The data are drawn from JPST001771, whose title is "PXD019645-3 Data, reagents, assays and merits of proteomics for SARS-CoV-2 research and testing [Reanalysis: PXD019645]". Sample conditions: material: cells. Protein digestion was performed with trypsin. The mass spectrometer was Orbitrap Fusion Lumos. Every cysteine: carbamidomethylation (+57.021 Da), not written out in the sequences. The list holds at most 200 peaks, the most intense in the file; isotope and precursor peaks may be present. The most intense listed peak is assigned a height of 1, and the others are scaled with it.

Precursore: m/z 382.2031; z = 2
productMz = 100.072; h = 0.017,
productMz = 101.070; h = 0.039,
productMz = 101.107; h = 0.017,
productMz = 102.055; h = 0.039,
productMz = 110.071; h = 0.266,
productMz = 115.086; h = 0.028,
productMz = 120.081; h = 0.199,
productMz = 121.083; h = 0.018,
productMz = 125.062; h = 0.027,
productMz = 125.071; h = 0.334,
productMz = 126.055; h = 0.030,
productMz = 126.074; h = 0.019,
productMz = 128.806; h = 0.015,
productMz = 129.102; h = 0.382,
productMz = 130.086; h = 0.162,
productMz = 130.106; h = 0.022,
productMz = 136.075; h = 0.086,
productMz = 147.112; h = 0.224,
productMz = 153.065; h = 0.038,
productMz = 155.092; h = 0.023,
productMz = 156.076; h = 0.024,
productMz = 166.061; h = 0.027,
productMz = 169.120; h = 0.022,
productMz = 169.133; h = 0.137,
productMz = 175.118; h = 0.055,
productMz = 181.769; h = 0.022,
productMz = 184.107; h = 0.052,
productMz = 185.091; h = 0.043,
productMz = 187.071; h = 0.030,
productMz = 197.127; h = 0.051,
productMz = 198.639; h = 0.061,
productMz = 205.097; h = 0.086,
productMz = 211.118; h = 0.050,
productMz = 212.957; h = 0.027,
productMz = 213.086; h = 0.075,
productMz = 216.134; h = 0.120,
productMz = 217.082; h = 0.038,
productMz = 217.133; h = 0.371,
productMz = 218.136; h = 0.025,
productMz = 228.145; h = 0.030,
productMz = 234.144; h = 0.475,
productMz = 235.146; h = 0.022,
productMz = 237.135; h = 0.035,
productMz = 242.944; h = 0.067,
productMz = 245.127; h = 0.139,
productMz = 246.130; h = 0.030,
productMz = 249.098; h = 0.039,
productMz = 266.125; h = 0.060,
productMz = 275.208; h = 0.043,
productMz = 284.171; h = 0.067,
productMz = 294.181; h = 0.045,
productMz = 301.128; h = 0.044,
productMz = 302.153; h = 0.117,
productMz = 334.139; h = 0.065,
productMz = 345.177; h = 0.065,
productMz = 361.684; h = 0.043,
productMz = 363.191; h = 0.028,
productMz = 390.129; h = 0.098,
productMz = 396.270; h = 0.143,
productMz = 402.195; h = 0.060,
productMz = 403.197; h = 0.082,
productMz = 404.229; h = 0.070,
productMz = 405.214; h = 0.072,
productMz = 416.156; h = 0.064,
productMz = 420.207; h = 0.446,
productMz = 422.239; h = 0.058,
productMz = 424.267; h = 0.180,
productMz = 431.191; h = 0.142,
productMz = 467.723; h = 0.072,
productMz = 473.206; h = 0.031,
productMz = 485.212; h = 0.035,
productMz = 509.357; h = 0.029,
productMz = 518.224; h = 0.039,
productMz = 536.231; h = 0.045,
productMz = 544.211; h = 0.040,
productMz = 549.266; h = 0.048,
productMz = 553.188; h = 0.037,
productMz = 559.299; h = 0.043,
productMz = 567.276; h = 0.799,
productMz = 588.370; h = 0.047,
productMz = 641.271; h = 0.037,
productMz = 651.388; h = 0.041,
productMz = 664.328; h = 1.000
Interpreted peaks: 147.112: y1, 234.144: y2, 420.207: y4, 567.276: y5, 664.328: y6, 197.127: b2, 129.102: y1-H2O, 130.086: y1-NH3, 216.134: y2-H2O, 345.177: y3-H2O, 402.195: y4-H2O, 549.266: y5-H2O, 169.133: a2, 187.071: internal GE, 205.097: internal FG, 217.082: internal ES, 217.133: internal PF-CO, 245.127: internal PF, 334.139: internal FGE, 431.191: internal PFGE, 518.224: internal PFGES, 101.107: K immonium, 102.055: E immonium, 120.081: F immonium, 121.083: F immonium isotope, 130.106: y1-H2O isotope, 218.136: internal PF-CO isotope, 235.146: y2 isotope, 246.130: internal PF isotope
Possible sequences:
1) VPFGESK (confidence 99%)
Molecular formula: C35H54N8O11
Calculated monoisotopic mass: 762.3912 Da
Error: +0.6 ppm
Bonds covered: 5 of 6
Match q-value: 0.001
Neutral mass: 762.392 Da